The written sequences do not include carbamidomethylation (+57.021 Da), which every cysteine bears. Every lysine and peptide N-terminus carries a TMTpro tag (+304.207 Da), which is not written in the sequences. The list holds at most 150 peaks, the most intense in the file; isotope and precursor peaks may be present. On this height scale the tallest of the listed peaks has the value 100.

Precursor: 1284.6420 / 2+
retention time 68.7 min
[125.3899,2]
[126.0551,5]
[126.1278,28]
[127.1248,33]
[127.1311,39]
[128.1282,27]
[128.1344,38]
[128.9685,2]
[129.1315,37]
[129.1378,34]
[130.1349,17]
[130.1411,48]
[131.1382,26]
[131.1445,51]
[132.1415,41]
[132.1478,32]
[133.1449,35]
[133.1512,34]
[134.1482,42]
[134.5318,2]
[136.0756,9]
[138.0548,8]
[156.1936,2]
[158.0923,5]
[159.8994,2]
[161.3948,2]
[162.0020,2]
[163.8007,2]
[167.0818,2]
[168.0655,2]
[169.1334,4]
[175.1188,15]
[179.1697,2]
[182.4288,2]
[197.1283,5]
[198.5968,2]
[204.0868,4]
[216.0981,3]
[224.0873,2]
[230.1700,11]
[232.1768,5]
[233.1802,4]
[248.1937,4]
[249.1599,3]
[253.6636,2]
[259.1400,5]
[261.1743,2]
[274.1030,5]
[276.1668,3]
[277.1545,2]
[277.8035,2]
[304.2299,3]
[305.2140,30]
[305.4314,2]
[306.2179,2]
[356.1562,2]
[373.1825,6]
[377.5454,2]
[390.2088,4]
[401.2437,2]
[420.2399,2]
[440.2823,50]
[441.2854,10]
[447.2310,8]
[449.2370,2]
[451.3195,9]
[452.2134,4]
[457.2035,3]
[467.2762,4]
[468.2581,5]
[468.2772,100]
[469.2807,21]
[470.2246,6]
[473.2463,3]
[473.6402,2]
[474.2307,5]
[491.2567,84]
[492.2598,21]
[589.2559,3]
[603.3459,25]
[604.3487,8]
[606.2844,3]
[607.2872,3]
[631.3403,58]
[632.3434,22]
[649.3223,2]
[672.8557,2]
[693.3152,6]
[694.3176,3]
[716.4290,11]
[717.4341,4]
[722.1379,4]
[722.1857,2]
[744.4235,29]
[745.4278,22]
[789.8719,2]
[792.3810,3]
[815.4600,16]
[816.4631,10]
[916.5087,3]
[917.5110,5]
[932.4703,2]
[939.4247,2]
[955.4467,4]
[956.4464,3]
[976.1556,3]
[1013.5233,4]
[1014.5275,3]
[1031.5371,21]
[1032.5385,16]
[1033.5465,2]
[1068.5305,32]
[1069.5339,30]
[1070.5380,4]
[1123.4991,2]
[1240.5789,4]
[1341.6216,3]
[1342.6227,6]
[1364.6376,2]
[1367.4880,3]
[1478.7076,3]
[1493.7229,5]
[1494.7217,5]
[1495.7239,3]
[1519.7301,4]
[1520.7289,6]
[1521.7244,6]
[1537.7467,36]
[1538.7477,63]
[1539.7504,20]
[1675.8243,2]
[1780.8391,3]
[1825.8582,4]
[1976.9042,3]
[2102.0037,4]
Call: YYLATDPVTGDLYVSDTNTR
ID confidence: 0.99
Mods: only the fixed ones
Formula: C108[13C]7H175N25[15N]2O39
Error: -0.8 ppm
Organism: Rattus norvegicus
Measured neutral mass: 2567.269 Da
Residues whose order the peaks leave open: P7-V8, G10-D11
Peak labels: reporter ion (126.1278), reporter ion (127.1248), reporter ion (127.1311), reporter ion (128.1282), reporter ion (128.1344), reporter ion (129.1315), reporter ion (129.1378), reporter ion (130.1349), reporter ion (130.1411), reporter ion (131.1382), reporter ion (131.1445), reporter ion (132.1415), reporter ion (132.1478), reporter ion (133.1449), reporter ion (133.1512), reporter ion (134.1482), Y immonium (136.0756), y1-NH3 (158.0923), int(PV-CO) (169.1334), y1 (175.1188), int(PV) (197.1283), int(TN) (216.0981), int(YL-CO) (249.1599), y2-NH3 (259.1400), int(TGD) (274.1030), y2 (276.1668), int(YL) (277.1545), tag ion (305.2140), tag ion isotope (306.2179), y3-NH3 (373.1825), y3 (390.2088), a1 (440.2823), a1 isotope (441.2854), int(YLAT) (449.2370), b1 (468.2772), b1 isotope (469.2807), int(PVTGD) (470.2246), y4-H2O (473.2463), y4-NH3 (474.2307), y4 (491.2567), y4 isotope (492.2598), y5-NH3 (589.2559), a2 (603.3459), a2 isotope (604.3487), y5 (606.2844), b2 (631.3403), b2 isotope (632.3434), y6 (693.3152), y6 isotope (694.3176), a3 (716.4290), a3 isotope (717.4341), b3 (744.4235), b3 isotope (745.4278), y7 (792.3810), b4 (815.4600), b4 isotope (816.4631), b5 (916.5087), y8 (955.4467), y8 isotope (956.4464), b6-H2O (1013.5233), b6-H2O isotope (1014.5275), b6 (1031.5371), b6 isotope (1032.5385), b6 2nd isotope (1033.5465), y9 (1068.5305), y9 isotope (1069.5339), y9 2nd isotope (1070.5380), y11 (1240.5789), y12 (1341.6216), y14-H2O (1519.7301), y14-NH3 (1520.7289), y14-NH3 isotope (1521.7244), y14 (1537.7467), y14 isotope (1538.7477), y14 2nd isotope (1539.7504)

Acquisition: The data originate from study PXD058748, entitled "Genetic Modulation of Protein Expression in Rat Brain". Organism of origin: Rattus norvegicus. Sample details: material: whole brain. Protease for the digest: trypsin. Instrument: Orbitrap Fusion; fragmentation: HCD.